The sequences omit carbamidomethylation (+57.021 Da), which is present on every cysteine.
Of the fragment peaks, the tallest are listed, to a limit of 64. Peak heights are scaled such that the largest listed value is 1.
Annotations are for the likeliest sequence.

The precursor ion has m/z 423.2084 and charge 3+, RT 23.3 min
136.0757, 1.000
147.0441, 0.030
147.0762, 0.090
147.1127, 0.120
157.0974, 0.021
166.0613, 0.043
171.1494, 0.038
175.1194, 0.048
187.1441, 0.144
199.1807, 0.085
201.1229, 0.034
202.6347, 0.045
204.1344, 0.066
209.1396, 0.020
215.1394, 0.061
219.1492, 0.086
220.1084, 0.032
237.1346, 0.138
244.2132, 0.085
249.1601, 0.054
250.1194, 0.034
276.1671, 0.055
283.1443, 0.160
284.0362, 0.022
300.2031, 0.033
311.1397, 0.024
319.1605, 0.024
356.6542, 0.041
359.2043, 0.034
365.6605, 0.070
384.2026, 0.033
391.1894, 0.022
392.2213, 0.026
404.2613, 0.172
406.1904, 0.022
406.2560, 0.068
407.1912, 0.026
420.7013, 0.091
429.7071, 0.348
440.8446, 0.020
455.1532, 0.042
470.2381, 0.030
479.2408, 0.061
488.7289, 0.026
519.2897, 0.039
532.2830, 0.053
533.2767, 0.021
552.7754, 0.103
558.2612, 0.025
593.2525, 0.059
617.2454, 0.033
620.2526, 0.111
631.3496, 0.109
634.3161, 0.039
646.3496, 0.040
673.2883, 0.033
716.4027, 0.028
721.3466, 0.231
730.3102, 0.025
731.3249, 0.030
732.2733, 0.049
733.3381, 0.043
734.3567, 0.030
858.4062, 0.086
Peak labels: 136.0757 (immonium Y) | 147.1127 (y1+) | 202.6347 (y3++) | 209.1396 (VH-CO internal) | 237.1346 (VH internal) | 283.1443 (a2+) | 311.1397 (b2+) | 384.2026 (FVH internal) | 404.2613 (y3+) | 420.7013 (y7-H2O++) | 429.7071 (y7++) | 455.1532 (HSDD internal) | 470.2381 (y8-H2O++) | 479.2408 (y8++) | 519.2897 (y4+) | 552.7754 (y9++) | 634.3161 (y5+) | 721.3466 (y6+) | 858.4062 (y7+)
Sequence: YFVHSDDTRK
How sure: secure, 99%
Modifications: none
Calculated monoisotopic mass: 1266.5993 Da
Mass error: +3.2 ppm
Matched intensity: 57%
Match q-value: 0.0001
Observed mass: 1266.603 Da

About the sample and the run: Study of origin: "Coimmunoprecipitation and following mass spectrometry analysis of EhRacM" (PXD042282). The biological source of the sample is Entamoeba histolytica HM-1:IMSS. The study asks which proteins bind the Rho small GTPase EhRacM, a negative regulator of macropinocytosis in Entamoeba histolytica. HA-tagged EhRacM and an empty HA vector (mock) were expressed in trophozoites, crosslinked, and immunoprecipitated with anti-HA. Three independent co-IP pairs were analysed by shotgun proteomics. Recorded for this sample: strain: HM-1:IMSS; material: trophozoites; genotype: empty vector (pEhEx-HA mock); treatment: DSP crosslinking; medium: BIS medium; extract: anti-HA co-immunoprecipitation eluate. The protein sample was treated with trypsin for digestion. Analysis was carried out on Orbitrap Fusion Lumos.